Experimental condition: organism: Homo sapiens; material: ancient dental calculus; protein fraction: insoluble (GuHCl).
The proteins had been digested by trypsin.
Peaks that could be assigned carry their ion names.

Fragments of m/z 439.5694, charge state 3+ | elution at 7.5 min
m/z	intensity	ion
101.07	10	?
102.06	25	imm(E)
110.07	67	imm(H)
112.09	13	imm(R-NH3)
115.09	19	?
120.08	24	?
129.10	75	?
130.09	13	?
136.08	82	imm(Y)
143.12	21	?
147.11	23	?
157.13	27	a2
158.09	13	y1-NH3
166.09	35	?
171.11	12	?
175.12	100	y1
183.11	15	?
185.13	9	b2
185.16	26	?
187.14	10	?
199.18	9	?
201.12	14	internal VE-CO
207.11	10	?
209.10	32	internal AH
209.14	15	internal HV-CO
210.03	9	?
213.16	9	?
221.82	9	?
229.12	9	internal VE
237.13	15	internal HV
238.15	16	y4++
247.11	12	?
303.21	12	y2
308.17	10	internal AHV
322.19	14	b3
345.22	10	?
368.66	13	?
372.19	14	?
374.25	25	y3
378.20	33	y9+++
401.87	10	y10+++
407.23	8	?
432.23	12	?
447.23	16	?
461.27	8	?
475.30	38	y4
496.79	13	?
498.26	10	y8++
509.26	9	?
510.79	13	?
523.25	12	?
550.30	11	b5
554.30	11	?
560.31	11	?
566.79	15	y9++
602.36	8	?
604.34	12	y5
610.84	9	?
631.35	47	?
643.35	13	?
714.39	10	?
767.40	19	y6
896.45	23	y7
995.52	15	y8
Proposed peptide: IAHVEYETAKR
How sure: confident
Modifications: none
Formula: C58H93N17O18
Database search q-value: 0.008
Residues the ladder does not order: none